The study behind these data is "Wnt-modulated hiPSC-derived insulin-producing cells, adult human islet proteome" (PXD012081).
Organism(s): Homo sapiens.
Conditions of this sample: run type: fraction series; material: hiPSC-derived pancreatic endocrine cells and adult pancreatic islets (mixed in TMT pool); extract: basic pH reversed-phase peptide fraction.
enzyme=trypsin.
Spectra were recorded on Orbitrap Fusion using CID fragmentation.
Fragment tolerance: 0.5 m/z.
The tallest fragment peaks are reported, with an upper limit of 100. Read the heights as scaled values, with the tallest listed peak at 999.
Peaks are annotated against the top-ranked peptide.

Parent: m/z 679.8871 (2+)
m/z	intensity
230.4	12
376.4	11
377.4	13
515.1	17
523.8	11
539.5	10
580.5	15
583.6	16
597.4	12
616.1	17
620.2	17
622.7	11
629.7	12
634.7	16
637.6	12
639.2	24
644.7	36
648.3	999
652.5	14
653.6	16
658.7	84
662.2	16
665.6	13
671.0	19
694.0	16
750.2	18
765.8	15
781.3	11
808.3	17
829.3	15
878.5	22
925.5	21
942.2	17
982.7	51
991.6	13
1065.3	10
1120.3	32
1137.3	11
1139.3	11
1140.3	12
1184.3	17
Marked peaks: 658.7 -> y6; 925.5 -> y9; 982.7 -> y10
Best match: (+229.16)-M(+15.99)GPGIGAILER
Assignment confidence: 90%
Mods: a TMT 6/10/11-plex tag on the N-terminus and oxidation on M1; Molecular formula: C56[13C]4H104N15[15N]O17S; Calculated mass: 1357.7591 Da; Mass error: +0.4 ppm; Matched intensity: 9%; Protein match: Myelin expression factor 2 (MYEF2, Q9P2K5); Protein positions: 487-497; Protein's organism: Homo sapiens